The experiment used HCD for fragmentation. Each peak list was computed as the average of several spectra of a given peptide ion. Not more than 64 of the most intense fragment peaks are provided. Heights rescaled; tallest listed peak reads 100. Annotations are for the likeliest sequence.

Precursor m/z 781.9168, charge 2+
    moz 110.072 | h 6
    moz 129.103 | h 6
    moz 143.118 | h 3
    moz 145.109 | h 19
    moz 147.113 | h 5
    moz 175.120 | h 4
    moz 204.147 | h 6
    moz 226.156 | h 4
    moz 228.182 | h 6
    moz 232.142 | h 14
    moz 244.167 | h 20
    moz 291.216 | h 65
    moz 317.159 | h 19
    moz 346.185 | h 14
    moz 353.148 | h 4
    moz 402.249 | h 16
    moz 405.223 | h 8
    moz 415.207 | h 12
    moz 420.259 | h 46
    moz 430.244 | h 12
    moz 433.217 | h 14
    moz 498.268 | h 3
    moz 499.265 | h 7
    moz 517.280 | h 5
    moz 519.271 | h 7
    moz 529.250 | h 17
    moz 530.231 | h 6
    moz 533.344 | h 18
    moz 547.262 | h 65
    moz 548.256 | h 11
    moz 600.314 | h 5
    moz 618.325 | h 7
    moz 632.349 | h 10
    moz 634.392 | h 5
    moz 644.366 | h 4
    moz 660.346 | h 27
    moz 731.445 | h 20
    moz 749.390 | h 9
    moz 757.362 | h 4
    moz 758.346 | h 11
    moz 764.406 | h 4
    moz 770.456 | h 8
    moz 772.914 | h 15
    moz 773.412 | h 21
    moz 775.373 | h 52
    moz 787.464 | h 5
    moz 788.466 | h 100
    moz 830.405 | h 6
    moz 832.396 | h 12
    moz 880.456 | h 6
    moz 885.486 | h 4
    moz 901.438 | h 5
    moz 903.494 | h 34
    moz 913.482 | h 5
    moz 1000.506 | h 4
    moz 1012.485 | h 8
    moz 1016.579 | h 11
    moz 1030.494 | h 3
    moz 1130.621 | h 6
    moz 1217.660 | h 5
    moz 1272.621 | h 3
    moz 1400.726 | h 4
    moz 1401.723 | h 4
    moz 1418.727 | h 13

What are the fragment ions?
291.216,y1
420.259,y2
533.344,y3
634.392,y4
731.445,y5
788.466,y6
903.494,y7
1016.579,y8
1130.621,y9
1217.660,y10
232.142,b1
346.185,b2
433.217,b3
547.262,b4
660.346,b5
775.373,b6
832.396,b7
1030.494,b9
1272.621,b11
402.249,y2-H2O
770.456,y6-H2O
885.486,y7-H2O
415.207,b3-H2O
529.250,b4-H2O
530.231,b4-NH3
757.362,b6-H2O
758.346,b6-NH3
1012.485,b9-H2O
204.147,a1
405.223,a3
519.271,a4
632.349,a5
772.914,precursor-H2O 2+
773.412,precursor-NH3 2+
145.109,intact tag
548.256,b4 iso1

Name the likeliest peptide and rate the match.
(+144.10)-SNSNIDGPTIEK(+144.10)
Conf.: secure